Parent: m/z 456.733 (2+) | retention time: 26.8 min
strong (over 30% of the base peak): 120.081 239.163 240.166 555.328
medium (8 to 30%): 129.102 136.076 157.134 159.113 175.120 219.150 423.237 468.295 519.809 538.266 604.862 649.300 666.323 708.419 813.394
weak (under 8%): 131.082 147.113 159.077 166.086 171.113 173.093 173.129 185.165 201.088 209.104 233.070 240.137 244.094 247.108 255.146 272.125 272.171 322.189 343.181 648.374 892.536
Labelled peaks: 120.08 F immonium | 666.32 y5 | 175.12 y1 | 219.15 a2 | 813.39 y6 | 423.24 y3 | 538.27 y4 | 649.30 y5-NH3 | 322.19 y2
Best match: VFQDTFR
Reliability: very high
Monoisotopic mass: 911.4501 Da; Matched intensity: 26%; Cleavages seen: 6 of 6; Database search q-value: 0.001; Protein's organism: Drosophila melanogaster; Precursor neutral mass: 911.451 Da

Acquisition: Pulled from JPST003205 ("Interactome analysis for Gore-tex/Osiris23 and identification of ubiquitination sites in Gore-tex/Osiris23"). Sample species: Drosophila melanogaster. Sample conditions: strain: Schneider 2 (S2) cells; material: cultured cells; medium: Sf-900II serum-free medium. Enzyme used for proteolysis: trypsin.